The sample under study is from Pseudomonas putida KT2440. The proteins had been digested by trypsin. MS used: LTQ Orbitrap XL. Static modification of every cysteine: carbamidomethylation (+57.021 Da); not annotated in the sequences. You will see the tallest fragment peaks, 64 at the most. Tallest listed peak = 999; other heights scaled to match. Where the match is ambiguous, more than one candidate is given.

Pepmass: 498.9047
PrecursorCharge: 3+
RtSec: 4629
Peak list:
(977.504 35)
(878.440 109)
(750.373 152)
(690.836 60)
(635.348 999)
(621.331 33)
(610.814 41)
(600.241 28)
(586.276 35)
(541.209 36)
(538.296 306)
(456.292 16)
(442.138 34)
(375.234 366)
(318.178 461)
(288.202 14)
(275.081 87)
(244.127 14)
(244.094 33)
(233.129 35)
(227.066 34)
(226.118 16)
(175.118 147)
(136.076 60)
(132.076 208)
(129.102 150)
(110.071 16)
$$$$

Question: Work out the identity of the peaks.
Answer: 175.118 [y1]; 288.202 [y2]; 375.234 [y3]; 538.296 [y4]; 635.348 [y5]; 318.178 [y5^2]; 750.373 [y6]; 878.440 [y7]; 977.504 [y8]; 610.814 [y10^2]; 690.836 [y11^2]; 275.081 [b2]; 600.241 [b5-NH3]; 244.094 [internal QD]; 244.127 [internal DK]; 136.076 [imm Y]

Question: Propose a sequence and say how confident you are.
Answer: NCDKVQDPYSLR [secure, 99%]